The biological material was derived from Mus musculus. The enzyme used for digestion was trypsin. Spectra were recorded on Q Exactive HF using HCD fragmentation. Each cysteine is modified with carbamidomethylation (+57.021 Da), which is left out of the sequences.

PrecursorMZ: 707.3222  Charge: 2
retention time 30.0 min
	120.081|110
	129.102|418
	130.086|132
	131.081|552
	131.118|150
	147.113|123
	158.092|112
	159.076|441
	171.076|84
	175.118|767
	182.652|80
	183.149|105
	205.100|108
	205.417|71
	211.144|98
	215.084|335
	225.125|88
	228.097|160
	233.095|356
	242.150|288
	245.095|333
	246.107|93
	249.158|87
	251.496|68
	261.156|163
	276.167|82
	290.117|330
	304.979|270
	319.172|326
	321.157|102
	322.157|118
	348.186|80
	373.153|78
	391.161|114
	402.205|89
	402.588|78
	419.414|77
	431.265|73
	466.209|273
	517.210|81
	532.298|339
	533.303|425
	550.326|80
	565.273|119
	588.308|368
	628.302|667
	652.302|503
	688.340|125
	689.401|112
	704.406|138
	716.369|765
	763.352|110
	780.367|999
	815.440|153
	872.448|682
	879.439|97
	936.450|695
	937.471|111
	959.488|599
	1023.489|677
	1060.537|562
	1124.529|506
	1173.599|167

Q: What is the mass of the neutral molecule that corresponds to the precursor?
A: 1412.630 Da = 2 × (m/z − 1.00728).

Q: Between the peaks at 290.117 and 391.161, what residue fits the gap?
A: The two peaks differ by 101.044; this matches threonine (T), residue mass 101.048.

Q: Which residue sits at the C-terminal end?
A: Arginine (R)

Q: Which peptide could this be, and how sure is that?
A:
1. SAMTSGVQSVM(+15.99)GSR (99%)

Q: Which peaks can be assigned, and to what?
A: 780.367: y7 | 175.118: y1 | 716.369: y7-CH4SO | 936.450: y9 | 1023.489: y10 | 628.302: y12²⁺ | 959.488: y10-CH4SO | 1060.537: y11-CH4SO | 131.081: a2 | 1124.529: y11 | 652.302: y6 | 159.076: b2 | 588.308: y6-CH4SO | 233.095: internal MT | 215.084: internal MT-H2O | 290.117: b3 | 319.172: y3 | 466.209: y4 | 228.097: internal TSG-H2O | 815.440: y8-CH4SO | 565.273: y5 | 391.161: b4 | 158.092: y1-NH3 | 763.352: y7-NH3 | 205.100: internal MT-CO | 879.439: y8 | 246.107: internal TSG | 517.210: b6-H2O | 373.153: b4-H2O

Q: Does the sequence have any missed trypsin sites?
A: Count: 0.